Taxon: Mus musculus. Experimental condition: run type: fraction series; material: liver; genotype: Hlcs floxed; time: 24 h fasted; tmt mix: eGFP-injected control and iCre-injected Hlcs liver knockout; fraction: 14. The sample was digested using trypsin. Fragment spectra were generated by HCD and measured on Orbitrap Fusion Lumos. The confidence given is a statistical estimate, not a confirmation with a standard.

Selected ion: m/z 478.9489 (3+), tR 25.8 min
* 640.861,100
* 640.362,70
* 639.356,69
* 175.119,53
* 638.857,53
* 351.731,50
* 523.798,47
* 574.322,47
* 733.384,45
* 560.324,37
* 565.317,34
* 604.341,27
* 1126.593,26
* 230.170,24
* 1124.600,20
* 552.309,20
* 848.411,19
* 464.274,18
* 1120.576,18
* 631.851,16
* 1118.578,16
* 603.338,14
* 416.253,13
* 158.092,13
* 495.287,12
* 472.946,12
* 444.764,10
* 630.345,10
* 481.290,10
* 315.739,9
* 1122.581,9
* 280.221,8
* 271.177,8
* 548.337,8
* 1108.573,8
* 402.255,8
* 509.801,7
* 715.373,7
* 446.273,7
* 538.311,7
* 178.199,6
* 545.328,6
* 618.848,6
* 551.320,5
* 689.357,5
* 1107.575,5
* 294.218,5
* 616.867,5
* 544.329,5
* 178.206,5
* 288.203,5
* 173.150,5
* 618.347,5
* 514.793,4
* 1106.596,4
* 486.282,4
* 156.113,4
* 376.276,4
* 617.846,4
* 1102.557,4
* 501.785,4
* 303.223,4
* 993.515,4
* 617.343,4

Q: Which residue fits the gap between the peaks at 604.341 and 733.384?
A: The gap equals 129.043 and corresponds to glutamate (E), which has a residue mass of 129.043.

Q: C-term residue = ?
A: That is arginine (R).

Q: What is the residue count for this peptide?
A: Length: 9 residues.

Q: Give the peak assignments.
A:
y1 175.12
y2 288.20
y4 446.27
y6 604.34
y7 733.38
y8 848.41
b1 2+ 294.22
b2 2+ 351.73
b3 2+ 416.25
b4 2+ 444.76
b5 2+ 495.29
b6 2+ 523.80
b7 2+ 574.32
y1-NH3 158.09
y2-NH3 271.18
y7-H2O 715.37
b5-H2O 2+ 486.28
b6-H2O 2+ 514.79
b7-H2O 2+ 565.32
prec-H2O 3+ 472.95
cleaved tag 230.17

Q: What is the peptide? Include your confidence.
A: [TMT6plex]-K[TMT6plex]DEGTGTLR - 0.99

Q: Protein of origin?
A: Talin-1 (Tln1, P26039), residues 138 to 146.

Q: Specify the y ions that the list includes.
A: y1, y2, y4, y6, y7 and y8.

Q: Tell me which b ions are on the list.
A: b1, b2, b3, b4, b5, b6 and b7.